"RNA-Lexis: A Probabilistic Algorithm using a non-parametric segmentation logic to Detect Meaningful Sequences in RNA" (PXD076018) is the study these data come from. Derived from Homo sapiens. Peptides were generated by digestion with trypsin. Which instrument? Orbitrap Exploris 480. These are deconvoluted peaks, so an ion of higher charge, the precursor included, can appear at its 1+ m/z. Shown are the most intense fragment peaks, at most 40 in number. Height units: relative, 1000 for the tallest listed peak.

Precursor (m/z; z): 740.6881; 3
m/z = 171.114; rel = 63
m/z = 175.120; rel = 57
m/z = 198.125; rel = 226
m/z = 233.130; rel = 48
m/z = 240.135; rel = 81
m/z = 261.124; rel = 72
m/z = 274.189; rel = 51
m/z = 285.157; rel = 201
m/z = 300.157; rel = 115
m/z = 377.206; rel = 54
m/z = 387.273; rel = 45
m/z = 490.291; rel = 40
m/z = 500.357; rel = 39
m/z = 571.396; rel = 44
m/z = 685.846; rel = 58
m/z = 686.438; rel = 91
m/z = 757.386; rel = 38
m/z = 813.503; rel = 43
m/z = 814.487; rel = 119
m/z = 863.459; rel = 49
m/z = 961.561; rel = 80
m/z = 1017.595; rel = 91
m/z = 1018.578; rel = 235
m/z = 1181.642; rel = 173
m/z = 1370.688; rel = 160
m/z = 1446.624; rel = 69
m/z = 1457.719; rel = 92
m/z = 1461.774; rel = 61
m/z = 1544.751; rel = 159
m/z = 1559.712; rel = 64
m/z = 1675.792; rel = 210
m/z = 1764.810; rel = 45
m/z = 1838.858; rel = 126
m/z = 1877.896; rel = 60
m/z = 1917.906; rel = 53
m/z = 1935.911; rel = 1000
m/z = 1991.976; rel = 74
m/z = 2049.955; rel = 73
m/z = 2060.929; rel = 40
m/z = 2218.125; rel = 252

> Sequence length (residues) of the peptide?
A total of 18 residues.

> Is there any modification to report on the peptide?
Yes. Modification list: carbamidomethylation on the N-terminus and carbamidomethylation on C9.

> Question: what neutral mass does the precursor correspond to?
Neutral mass: 2219.042 Da; formula: (m/z − 1.00728) × 3.

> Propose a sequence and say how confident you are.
{"[+57.0215]-INPYMSSPC[+57.0215]HIEMILTEK": 0.85}

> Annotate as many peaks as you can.
377.206 = y(3), 490.291 = y(4), 863.459 = y(7), 1370.688 = y(11), 685.846 = y(11)^2, 1457.719 = y(12), 1544.751 = y(13), 1675.792 = y(14), 1838.858 = y(15), 1935.911 = y(16), 2049.955 = y(17), 171.114 = b(1), 285.157 = b(2), 1917.906 = y(16)-H2O, 233.130 = PY-CO internal, 261.124 = PY internal